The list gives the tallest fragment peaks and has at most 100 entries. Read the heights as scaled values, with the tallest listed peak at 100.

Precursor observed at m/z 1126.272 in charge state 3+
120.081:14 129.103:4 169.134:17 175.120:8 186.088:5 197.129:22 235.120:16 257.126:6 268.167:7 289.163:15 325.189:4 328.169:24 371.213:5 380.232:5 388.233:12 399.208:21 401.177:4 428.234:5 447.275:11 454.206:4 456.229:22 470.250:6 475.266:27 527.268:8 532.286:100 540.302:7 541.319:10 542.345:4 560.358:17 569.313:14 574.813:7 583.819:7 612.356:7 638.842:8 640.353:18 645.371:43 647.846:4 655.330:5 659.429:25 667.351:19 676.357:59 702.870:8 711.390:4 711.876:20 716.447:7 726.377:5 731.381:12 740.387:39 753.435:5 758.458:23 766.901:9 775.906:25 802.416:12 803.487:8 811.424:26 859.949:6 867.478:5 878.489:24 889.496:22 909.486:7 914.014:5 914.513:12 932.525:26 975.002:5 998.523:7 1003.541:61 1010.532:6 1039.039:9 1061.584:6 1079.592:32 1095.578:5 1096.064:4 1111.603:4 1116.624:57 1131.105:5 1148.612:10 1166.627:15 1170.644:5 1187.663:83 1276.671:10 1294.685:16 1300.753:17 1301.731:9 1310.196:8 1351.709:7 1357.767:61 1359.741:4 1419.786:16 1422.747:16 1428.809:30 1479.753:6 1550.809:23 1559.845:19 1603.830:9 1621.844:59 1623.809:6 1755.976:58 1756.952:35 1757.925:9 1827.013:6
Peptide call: HPLVIVGSEFSQGAGAAPVMAGIALNMLLGSVNR (confidence 0.99)
Modified residues: none | Theoretical neutral mass: 3375.7795 Da | Explained intensity: 87% | Bond coverage: 31 of 33 | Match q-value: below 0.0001 | Organism: Nitratidesulfovibrio vulgaris | Neutral mass: 3375.794 Da | Residues the ladder does not order: H1-P2, L3-V4
Fragment matches:
mz,ion
175.120,y1
289.163,y2
388.233,y3
475.266,y4
532.286,y5
645.371,y6
758.458,y7
889.496,y8
1003.541,y9
1116.624,y10
1187.663,y11
1300.753,y12
1357.767,y13
1428.809,y14
1559.845,y15
1755.976,y17
878.489,y17++
1827.013,y18
914.014,y18++
235.120,b2
447.275,b4
560.358,b5
659.429,b6
716.447,b7
803.487,b8
932.525,b9
1079.592,b10
540.302,b10++
1166.627,b11
583.819,b11++
1294.685,b12
647.846,b12++
1351.709,b13
676.357,b13++
1422.747,b14
711.876,b14++
740.387,b15++
1550.809,b16
775.906,b16++
1621.844,b17
811.424,b17++
859.949,b18++
909.486,b19++
975.002,b20++
1010.532,b21++
1039.039,b22++
1095.578,b23++
1131.105,b24++
1170.644,y11-NH3
542.345,b5-H2O
914.513,b9-H2O
1061.584,b10-H2O
1148.612,b11-H2O
574.813,b11-H2O++
1276.671,b12-H2O
638.842,b12-H2O++
667.351,b13-H2O++
702.870,b14-H2O++
731.381,b15-H2O++
766.901,b16-H2O++
1603.830,b17-H2O
802.416,b17-H2O++
169.134,int PV-CO
186.088,int QG
197.129,int PV
257.126,int QGA
268.167,int APV
328.169,int PVM
399.208,int APVM
456.229,int PVMAG
569.313,int PVMAGI
120.081,F immonium

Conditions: Species listed for the study: Nitratidesulfovibrio vulgaris str. Hildenborough and Methanococcus maripaludis S2. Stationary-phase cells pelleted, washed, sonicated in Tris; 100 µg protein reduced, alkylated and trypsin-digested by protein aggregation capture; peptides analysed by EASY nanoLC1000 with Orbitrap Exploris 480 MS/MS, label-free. Experimental condition: material: whole cells; medium: CCMA medium, anaerobic, 37 °C; time: stationary phase. Digestion enzyme: trypsin. Run on Orbitrap Exploris 480, fragmented with HCD.